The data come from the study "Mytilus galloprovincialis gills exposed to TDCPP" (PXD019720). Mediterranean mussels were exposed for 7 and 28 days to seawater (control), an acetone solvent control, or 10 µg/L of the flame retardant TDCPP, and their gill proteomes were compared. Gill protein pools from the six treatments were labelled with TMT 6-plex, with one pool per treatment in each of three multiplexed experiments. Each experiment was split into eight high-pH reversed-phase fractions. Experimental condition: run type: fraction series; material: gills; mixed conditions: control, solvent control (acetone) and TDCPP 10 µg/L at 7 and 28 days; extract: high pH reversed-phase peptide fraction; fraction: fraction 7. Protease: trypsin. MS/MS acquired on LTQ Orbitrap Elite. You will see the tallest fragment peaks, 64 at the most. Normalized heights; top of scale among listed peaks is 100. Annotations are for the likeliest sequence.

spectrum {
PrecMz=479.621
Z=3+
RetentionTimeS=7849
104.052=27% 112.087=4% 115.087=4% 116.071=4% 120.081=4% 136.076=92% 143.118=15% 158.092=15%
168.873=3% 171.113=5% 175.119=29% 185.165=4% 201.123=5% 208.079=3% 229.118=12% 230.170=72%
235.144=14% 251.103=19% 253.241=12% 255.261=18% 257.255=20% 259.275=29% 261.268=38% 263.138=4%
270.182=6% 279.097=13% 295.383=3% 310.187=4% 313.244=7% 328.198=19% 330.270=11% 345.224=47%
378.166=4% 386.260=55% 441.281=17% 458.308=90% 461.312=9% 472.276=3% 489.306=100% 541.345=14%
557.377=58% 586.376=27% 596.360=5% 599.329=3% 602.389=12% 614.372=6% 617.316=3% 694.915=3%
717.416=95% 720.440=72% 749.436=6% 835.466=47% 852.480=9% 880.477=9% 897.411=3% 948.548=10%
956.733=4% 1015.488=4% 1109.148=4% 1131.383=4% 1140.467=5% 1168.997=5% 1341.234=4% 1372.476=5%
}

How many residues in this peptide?
Length: 10 residues.

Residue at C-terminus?
Arginine [R].

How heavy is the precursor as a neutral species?
Neutral mass: 1435.841 Da; formula: (m/z − 1.00728) × 3.

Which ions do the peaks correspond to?
y1: 175.12
y3: 345.22
y4: 458.31
y5: 557.38
y6: 720.44
y7: 835.47
y8: 948.55
b2: 489.31
b3: 602.39
b4: 717.42
b5: 880.48
y1-17: 158.09
y3-17: 328.20
y4-17: 441.28
b2-17: 472.28
a2: 461.31
a5: 852.48
int. LG-28: 143.12
int. LG: 171.11
int. LD-28: 201.12
int. LD: 229.12
int. YV-28: 235.14
int. DY-28: 251.10
int. YV: 263.14
int. VLG: 270.18
int. DY: 279.10
int. DYV: 378.17
int. K(tmt)LD: 586.38
int. K(tmt)LDY: 749.44
Imm-M: 104.05
Imm-R-17: 112.09
Imm-Y: 136.08
cleaved tag: 230.17

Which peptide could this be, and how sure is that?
{"MK(tmt)LDYVLGLR": "99%"}